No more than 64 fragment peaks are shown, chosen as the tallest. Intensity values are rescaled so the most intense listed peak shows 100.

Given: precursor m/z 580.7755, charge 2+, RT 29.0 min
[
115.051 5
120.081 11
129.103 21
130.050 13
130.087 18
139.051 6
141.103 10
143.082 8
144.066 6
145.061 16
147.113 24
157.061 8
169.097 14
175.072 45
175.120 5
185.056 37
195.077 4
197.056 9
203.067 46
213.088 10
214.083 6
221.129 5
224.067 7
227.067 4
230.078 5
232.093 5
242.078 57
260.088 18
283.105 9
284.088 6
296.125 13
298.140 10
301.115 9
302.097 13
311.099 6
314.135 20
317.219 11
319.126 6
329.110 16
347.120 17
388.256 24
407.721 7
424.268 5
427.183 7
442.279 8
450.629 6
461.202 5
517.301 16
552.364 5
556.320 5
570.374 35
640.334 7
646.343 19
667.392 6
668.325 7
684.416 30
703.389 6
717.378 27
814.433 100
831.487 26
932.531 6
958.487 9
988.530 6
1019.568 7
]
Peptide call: DSGSPAEEAGLK, very strong, 99%
Monoisotopic mass: 1159.5357 Da | Precursor error: +0.6 ppm | Order not fixed by the main ion series: D1-S2, G10-L11
Peaks accounted for: [(129.103, "y1-H2O"), (130.087, "y1-NH3"), (141.103, "PA-CO internal"), (145.061, "SG internal"), (147.113, "y1"), (169.097, "PA internal"), (175.072, "a2"), (185.056, "b2-H2O"), (203.067, "b2"), (232.093, "a3"), (242.078, "b3-H2O"), (260.088, "b3"), (298.140, "PAE internal"), (317.219, "y3"), (319.126, "a4"), (329.110, "b4-H2O"), (347.120, "b4"), (388.256, "y4"), (407.721, "y8++"), (427.183, "PAEE internal"), (517.301, "y5"), (646.343, "y6"), (717.378, "y7"), (814.433, "y8"), (958.487, "y10")]

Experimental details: Material from Homo sapiens was analysed. The fragmentation method was HCD.